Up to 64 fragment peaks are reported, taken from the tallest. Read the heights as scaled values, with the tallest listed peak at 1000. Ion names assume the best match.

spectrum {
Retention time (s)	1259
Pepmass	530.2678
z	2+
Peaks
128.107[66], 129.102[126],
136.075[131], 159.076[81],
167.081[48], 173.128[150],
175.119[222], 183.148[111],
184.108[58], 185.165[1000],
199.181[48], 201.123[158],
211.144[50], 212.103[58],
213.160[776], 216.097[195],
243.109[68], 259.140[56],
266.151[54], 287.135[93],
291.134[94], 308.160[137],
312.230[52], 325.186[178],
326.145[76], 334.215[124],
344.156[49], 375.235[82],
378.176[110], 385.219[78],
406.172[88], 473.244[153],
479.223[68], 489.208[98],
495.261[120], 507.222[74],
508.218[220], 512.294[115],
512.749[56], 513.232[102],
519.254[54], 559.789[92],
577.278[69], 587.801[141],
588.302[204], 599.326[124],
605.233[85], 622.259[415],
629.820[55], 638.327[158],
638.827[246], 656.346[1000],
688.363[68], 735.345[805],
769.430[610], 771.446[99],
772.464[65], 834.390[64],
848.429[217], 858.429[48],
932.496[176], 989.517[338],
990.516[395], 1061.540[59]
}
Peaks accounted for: y1 +R = 175.119, y4 +SMD = 508.218, y5 +N = 622.259, y6 +L = 735.345, y7 +I = 848.429, y8^2 +P = 473.244, b2 +NP = 212.103, b3 +I = 325.186, y5-17 = 605.233, b3-17 = 308.160, a2 = 184.108
Peptide: NPILNSMDR
Probability correct: 0.99
Lower-ranked matches: none
PTMs: none
Precursor error: +3.0 ppm
Intensity explained: 23%
Cleavages seen: 6 of 8
Protein: Peptidase M16 domain protein (Amuc_0576, B2UPD6)
Residues: 841-849
Measured neutral mass: 1058.521 Da
Probably co-isolated: VLVTGGAGYIGSHTVR/3 at m/z 529.63, with b2 = 213.160, b3 = 312.230, y3 = 375.235, y4 = 512.294, y5 = 599.326, y6 = 656.346, y7 = 769.430, y8 = 932.496, y9 = 989.517

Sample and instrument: Derived from Akkermansia muciniphila ATCC BAA-835. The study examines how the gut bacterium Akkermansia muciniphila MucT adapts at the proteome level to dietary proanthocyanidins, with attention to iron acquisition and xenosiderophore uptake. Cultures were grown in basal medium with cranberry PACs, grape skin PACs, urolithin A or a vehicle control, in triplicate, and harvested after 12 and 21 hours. Recorded for this sample: strain: MucT (ATCC BAA-835); material: cells; medium: basal medium; treatment: vehicle control; time: 21 h. Peptides were produced with trypsin as the protease. Spectra from Orbitrap Exploris 480, fragmentation method HCD.